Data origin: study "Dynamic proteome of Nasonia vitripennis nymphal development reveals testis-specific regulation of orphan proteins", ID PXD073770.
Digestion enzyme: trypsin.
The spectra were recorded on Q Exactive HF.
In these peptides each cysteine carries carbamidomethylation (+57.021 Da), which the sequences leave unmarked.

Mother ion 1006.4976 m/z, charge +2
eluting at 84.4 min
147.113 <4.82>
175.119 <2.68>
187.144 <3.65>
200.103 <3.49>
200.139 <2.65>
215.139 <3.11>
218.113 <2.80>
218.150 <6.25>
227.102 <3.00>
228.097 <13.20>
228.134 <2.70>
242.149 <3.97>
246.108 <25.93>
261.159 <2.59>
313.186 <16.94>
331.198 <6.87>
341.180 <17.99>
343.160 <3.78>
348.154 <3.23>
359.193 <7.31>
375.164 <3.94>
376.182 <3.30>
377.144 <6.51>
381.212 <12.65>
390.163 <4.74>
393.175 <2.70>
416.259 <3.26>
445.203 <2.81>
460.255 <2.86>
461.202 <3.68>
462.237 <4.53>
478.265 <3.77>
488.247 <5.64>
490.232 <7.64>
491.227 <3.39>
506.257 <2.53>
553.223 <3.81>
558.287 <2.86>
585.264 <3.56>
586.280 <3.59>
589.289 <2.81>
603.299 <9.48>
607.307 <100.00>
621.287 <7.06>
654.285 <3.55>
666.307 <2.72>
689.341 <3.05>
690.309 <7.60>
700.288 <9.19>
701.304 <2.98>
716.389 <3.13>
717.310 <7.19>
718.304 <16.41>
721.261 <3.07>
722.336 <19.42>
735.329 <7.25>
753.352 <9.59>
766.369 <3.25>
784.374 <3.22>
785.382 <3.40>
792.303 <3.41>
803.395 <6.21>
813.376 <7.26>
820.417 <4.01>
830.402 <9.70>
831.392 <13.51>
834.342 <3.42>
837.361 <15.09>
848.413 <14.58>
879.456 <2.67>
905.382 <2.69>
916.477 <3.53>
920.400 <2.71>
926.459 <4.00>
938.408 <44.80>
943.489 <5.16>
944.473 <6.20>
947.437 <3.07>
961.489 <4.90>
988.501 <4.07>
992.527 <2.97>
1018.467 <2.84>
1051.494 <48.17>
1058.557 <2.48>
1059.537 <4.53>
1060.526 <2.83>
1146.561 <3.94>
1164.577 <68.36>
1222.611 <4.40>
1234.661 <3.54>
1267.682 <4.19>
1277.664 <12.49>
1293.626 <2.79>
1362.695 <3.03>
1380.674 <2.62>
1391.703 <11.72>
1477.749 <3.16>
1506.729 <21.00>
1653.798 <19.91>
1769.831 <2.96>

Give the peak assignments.
147.113 (y1 +K), 218.150 (y2 +A), 381.212 (y3 +Y), 607.307 (y5 +PE), 722.336 (y6 +D), 837.361 (y7 +D), 938.408 (y8 +T), 1051.494 (y9 +L), 1164.577 (y10 +L), 1277.664 (y11 +I), 1391.703 (y12 +N), 1506.729 (y13 +D), 1653.798 (y14 +F), 246.108 (b3 +SGT), 359.193 (b4 +I), 506.257 (b5 +F), 621.287 (b6 +D), 735.329 (b7 +N), 848.413 (b8 +I), 961.489 (b9 +L), 200.139 (y2-18), 920.400 (y8-18), 1146.561 (y10-18), 228.097 (b3-18), 341.180 (b4-18), 488.247 (b5-18), 718.304 (b7-17), 830.402 (b8-18), 831.392 (b8-17), 943.489 (b9-18), 944.473 (b9-17), 218.113 (a3), 331.198 (a4), 478.265 (a5), 820.417 (a8), 187.144 (int. TI-28), 215.139 (int. TI), 227.102 (int. PE), 228.134 (int. NI), 261.159 (int. IF), 343.160 (int. DNI), 377.144 (int. FDN), 390.163 (int. PEY), 461.202 (int. PEYA), 490.232 (int. IFDN)

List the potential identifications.
* SGTIFDNILLTDDPEYAK (firm)
Likely co-fragmented peptide: THTQDAVPLTLGQEFSAYATQVENGIAR (3+, m/z 1006.50): 175.119 (y1), 416.259 (y4), 654.285 (b6), 753.352 (b7), 1058.557 (y10), 1362.695 (b13)